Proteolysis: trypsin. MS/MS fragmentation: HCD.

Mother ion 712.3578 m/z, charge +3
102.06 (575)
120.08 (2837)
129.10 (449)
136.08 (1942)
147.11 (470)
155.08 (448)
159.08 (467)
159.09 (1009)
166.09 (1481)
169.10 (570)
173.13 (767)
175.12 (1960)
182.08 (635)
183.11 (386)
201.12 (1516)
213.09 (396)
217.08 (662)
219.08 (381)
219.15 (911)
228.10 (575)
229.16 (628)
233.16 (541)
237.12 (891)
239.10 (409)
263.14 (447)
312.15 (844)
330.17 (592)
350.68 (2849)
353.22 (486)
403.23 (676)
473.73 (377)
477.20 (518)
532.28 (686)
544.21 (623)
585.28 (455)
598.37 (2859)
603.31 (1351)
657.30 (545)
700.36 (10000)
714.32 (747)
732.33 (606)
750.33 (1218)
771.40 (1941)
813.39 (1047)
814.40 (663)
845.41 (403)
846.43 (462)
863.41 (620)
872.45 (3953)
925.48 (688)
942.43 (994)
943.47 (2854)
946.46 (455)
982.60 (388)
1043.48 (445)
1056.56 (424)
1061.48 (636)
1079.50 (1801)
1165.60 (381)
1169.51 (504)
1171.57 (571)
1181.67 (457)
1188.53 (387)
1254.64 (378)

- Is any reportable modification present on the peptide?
  Yes, report oxidation on M7.

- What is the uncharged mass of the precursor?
  It is 2134.052 Da, since (m/z − 1.00728) × 3 gives that value.

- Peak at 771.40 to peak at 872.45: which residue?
  The two peaks differ by 101.05; this matches threonine (T), residue mass 101.05.

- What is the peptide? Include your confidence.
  {"ISETTAM(ox)ITDIATAPAEIDR": "99%"}

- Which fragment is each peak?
  102.06,imm. E
169.10,internal AP
173.13,a2
175.12,y1
183.11,b2-H2O
201.12,b2
217.08,internal SE
219.08,internal AM(ox)
312.15,b3-H2O
330.17,b3
350.68,y6²⁺
403.23,y3
477.20,internal M(ox)ITD
532.28,y4
700.36,y6
732.33,b7-H2O
750.33,b7
771.40,y7
845.41,b8-H2O
863.41,b8
872.45,y8
925.48,y9-H2O
943.47,y9
946.46,b9-H2O
1056.56,y10
1061.48,b10-H2O
1079.50,b10
1254.64,y12-H2O

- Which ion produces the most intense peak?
  Identity of m/z 700.36: y6 - the last 6 residues (PAEIDR), charge 1+.

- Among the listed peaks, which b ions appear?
  b2, b3, b7, b8 and b10.

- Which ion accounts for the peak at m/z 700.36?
  m/z: 700.36 | Ion: y6 | Description: the last 6 residues (PAEIDR), charge 1+